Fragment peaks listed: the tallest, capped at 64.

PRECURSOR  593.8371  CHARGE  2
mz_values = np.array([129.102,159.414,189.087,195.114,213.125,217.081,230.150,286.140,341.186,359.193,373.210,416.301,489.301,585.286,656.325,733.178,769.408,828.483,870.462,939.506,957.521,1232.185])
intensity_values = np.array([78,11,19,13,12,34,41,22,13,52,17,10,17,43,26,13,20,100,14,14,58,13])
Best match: TKEPIEIAASK
Match confidence: 0.90
Next best: none close
Mods: none; Error: -0.7 ppm; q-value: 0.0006; From protein: HU family DNA-binding protein (CPZ25_009200, A0A4P9C9X5); Taxon: Eubacterium maltosivorans; Order not fixed by the main ion series: T1-K2, P4-E6, I7-K11
Labelled peaks: 489.301: y5, 828.483: y8, 957.521: y9, 230.150: b2, 359.193: b3, 129.102: y1-H2O, 939.506: y9-H2O, 213.125: b2-NH3, 341.186: b3-H2O
Likely also present: SEVTLAPDPEK/2 at m/z 593.30, with 217.081: b2, 373.210: y3, 585.286: y5, 656.325: y6, 769.408: y7, 870.462: y8

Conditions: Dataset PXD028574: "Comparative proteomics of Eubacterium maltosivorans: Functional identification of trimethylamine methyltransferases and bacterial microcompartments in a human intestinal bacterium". The sample under study is from Eubacterium maltosivorans. Experimental condition: material: cells; medium: basal medium with 2.5 g/L peptone and 2.5 g/L yeast extract; treatment: carnitine; dose: 20 mM; time: late exponential phase. Protease used: trypsin. Data were collected with HCD fragmentation on Orbitrap Exploris 480.